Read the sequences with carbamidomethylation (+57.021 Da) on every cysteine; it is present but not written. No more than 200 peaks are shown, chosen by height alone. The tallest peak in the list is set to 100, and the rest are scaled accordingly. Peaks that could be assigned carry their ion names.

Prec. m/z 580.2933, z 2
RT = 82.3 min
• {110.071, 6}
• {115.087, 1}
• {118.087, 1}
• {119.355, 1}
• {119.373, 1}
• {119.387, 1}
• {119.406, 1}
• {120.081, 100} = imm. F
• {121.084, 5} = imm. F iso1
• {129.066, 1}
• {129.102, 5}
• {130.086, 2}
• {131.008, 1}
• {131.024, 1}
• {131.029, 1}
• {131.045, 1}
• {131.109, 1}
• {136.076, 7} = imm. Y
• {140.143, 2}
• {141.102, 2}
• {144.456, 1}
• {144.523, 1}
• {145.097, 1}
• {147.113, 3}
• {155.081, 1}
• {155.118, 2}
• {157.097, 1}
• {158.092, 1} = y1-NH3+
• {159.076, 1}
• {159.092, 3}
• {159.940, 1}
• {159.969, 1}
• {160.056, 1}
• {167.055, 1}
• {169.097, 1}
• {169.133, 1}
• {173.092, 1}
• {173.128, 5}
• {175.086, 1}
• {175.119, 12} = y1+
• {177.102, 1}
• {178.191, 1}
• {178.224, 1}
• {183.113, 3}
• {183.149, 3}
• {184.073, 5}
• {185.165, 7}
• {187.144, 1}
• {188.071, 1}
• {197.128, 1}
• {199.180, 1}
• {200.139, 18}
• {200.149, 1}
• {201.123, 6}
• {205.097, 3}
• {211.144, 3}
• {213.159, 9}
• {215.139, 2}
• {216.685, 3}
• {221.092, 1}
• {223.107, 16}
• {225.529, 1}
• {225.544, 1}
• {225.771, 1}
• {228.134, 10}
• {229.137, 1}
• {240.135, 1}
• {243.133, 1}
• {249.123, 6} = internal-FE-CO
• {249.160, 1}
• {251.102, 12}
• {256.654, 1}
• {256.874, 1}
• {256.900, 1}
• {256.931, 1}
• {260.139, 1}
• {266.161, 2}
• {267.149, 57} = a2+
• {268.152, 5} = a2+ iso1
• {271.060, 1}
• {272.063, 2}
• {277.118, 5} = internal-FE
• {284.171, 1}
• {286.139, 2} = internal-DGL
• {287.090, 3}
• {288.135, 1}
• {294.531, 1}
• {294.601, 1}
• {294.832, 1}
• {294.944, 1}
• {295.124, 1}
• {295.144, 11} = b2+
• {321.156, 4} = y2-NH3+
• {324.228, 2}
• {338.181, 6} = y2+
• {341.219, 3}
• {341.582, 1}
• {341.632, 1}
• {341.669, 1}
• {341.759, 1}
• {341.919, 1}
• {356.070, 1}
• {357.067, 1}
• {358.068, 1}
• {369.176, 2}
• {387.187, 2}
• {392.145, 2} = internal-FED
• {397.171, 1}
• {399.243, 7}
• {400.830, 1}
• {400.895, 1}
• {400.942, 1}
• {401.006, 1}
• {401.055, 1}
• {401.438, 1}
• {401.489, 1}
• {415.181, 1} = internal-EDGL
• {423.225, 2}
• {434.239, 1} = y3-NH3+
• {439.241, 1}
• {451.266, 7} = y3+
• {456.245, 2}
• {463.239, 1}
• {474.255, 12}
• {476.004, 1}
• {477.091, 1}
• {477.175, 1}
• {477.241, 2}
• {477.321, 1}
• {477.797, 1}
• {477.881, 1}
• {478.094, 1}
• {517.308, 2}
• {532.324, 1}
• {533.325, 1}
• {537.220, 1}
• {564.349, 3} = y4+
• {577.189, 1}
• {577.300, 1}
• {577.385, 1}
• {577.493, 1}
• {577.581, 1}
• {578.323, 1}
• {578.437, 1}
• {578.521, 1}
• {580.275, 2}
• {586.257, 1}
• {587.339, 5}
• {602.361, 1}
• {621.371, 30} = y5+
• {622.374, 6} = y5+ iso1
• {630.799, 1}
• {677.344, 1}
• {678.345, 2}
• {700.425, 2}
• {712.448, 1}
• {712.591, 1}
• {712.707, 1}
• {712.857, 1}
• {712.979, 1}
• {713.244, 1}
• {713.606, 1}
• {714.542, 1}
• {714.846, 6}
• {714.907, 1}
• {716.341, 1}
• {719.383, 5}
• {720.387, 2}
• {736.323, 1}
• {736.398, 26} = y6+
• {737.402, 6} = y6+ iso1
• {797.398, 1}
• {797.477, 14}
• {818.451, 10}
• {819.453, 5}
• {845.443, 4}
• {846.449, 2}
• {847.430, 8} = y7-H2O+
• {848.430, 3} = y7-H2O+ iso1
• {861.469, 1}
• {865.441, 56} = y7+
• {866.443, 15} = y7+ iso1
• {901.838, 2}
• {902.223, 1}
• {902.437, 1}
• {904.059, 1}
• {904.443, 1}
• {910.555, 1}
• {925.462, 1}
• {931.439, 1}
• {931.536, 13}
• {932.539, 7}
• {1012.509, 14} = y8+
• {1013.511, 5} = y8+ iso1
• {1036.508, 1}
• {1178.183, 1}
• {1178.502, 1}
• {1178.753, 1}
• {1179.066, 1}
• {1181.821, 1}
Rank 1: FFEDGLIYR
P(correct): 99%
Precursor error: +0.9 ppm
Share of listed intensity explained: 51%
Cleavages seen: 8 of 8
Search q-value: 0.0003
Measured neutral mass: 1158.572 Da

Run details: The sample derives from Phaffia rhodozyma. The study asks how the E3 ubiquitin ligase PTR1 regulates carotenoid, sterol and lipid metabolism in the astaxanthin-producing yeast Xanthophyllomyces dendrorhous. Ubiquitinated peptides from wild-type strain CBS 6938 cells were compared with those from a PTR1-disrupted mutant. Sample details: strain: CBS 6938; material: cells; time: 12 h culture; extract: K-ε-GG ubiquitin remnant peptide enrichment. Enzyme: trypsin. Spectra were acquired by HCD fragmentation; the instrument was Q Exactive HF-X.